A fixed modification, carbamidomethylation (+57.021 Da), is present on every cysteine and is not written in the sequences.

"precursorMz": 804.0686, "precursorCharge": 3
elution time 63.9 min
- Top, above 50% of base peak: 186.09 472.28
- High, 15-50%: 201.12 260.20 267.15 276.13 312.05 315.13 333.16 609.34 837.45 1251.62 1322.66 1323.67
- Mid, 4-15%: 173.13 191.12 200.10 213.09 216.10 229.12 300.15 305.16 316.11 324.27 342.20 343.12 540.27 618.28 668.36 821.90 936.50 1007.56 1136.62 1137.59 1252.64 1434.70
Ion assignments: [(186.09, "b_2+"), (472.28, "y_4+"), (837.45, "y_7+"), (260.20, "y_2+"), (609.34, "y_5+"), (276.13, "int(FQ)"), (1251.62, "y_11+"), (333.16, "b_3+"), (315.13, "int(DAQ)"), (201.12, "int(SL)"), (1322.66, "y_12+"), (1007.56, "y_9+"), (229.12, "int(LD)"), (936.50, "y_8+"), (305.16, "a_3+"), (216.10, "int(QS)"), (173.13, "int(SL-CO)"), (200.10, "int(AQ)"), (342.20, "int(LLD)"), (316.11, "int(ADE)"), (300.15, "int(LDA)"), (213.09, "int(PD)")]
Assignment: [+43.0058]-AAFQSLLDAQADEAVLDHPDLK - highly likely
Mods: carbamylation on the N-terminus | Formula: C105H164N28O37 | Theoretical neutral mass: 2409.1812 Da | Explained intensity: 76% | Bond coverage: 10 of 21 | Source protein: COMM domain-containing protein 3 (COMMD3, Q9UBI1) | Location: 31-52

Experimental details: Origin (species): Homo sapiens. The sample: material: lung tissue; clinical group: lung squamous cell carcinoma tumor; method: label-free LC-MS/MS, Q Exactive, basic reversed-phase fractionation; fraction: bRPLC fraction 05. Proteins were digested with trypsin. Precursor fragmentation: HCD.